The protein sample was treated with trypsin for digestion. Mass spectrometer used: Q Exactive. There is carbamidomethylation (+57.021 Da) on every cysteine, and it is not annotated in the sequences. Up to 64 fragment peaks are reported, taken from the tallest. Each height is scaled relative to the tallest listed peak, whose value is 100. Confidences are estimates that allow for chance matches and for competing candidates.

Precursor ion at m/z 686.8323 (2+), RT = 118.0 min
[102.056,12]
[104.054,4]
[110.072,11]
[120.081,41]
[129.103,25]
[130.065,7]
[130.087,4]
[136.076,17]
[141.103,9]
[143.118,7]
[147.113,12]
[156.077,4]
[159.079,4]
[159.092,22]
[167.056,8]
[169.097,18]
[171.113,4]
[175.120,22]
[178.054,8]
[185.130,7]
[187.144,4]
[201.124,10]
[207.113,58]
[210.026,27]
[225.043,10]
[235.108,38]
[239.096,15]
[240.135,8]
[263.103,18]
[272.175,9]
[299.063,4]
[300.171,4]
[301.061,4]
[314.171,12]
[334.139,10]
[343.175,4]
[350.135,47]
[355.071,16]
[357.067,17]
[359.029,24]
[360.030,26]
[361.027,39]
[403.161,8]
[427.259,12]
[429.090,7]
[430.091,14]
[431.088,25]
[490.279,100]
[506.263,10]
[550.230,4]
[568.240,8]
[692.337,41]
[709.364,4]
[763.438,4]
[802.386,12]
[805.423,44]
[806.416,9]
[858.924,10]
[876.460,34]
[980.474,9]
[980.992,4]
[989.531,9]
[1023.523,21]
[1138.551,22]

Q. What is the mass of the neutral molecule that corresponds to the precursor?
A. 1371.650 Da [(m/z − 1.00728) × 2].

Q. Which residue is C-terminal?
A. It is arginine (R).

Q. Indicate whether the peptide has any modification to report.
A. Negative.

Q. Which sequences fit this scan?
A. SFDFAISDPFAR
Conf.: 99%

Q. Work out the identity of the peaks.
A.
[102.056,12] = ?
[104.054,4] = ?
[110.072,11] = ?
[120.081,41] = immonium F
[129.103,25] = ?
[130.065,7] = ?
[130.087,4] = ?
[136.076,17] = ?
[141.103,9] = ?
[143.118,7] = ?
[147.113,12] = ?
[156.077,4] = ?
[159.079,4] = ?
[159.092,22] = ?
[167.056,8] = ?
[169.097,18] = ?
[171.113,4] = ?
[175.120,22] = y1
[178.054,8] = ?
[185.130,7] = AI internal
[187.144,4] = ?
[201.124,10] = IS internal
[207.113,58] = a2
[210.026,27] = ?
[225.043,10] = ?
[235.108,38] = b2
[239.096,15] = ?
[240.135,8] = ?
[263.103,18] = FD internal
[272.175,9] = ?
[299.063,4] = ?
[300.171,4] = ?
[301.061,4] = ?
[314.171,12] = ?
[334.139,10] = DFA internal
[343.175,4] = ?
[350.135,47] = b3
[355.071,16] = ?
[357.067,17] = ?
[359.029,24] = ?
[360.030,26] = ?
[361.027,39] = ?
[403.161,8] = ?
[427.259,12] = ?
[429.090,7] = ?
[430.091,14] = ?
[431.088,25] = ?
[490.279,100] = y4
[506.263,10] = ?
[550.230,4] = b5-H2O
[568.240,8] = b5
[692.337,41] = y6
[709.364,4] = ?
[763.438,4] = ?
[802.386,12] = ?
[805.423,44] = y7
[806.416,9] = ?
[858.924,10] = ?
[876.460,34] = y8
[980.474,9] = ?
[980.992,4] = ?
[989.531,9] = ?
[1023.523,21] = y9
[1138.551,22] = y10

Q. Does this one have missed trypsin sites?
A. Missed sites: 0.

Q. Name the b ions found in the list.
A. b2, b3 and b5.

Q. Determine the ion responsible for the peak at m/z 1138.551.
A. The ion at m/z 1138.551 is y10, corresponding to the last 10 residues (DFAISDPFAR), charge 1+.